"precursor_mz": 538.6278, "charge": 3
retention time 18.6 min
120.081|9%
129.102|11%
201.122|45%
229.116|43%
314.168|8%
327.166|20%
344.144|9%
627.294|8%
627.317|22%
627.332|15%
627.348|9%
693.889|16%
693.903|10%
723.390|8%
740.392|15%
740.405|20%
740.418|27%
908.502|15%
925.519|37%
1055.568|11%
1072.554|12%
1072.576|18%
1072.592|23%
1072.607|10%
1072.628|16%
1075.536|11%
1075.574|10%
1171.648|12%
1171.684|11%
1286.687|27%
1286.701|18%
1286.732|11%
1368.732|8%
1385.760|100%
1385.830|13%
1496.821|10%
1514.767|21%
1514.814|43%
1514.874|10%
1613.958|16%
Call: VEVDVFGKLGRSPPN - 0.99
PTMs: none; Error: +2.6 ppm; Backbone bonds with an ion: 9 of 14; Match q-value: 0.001; Protein: Plexin-B2 (PLXNB2, O15031); Taxon: Homo sapiens; Neutral mass: 1612.862 Da; Residues whose order the peaks leave open: G7-K8, G10-S12, P13-N15
Identified fragments:
y13 1385.760
a2 201.122
y14 1514.814
b2 229.116
y9 925.519
y12 1286.687
y10 1072.592
y6 627.317
y7 740.405
y3 327.166
y9-NH3 908.502
y11 1171.648
y10-NH3 1055.568
F immonium 120.081
int EVD 344.144
y7-NH3 723.390
y13-NH3 1368.732
y6^2 314.168

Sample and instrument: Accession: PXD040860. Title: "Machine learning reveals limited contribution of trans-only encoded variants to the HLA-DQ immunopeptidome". The sample derives from Homo sapiens. The sample: run type: fraction series; strain: IHW09090; material: HLA-homozygous B lymphoblastoid cells; medium: RPMI with 15% fetal bovine serum and sodium pyruvate; extract: HLA-DQ-bound peptides (SPVL3 antibody affinity eluate); fraction: RP-HPLC fraction 21. The peptides were not produced by a protease digestion step. Instrument of acquisition: TripleTOF 5600.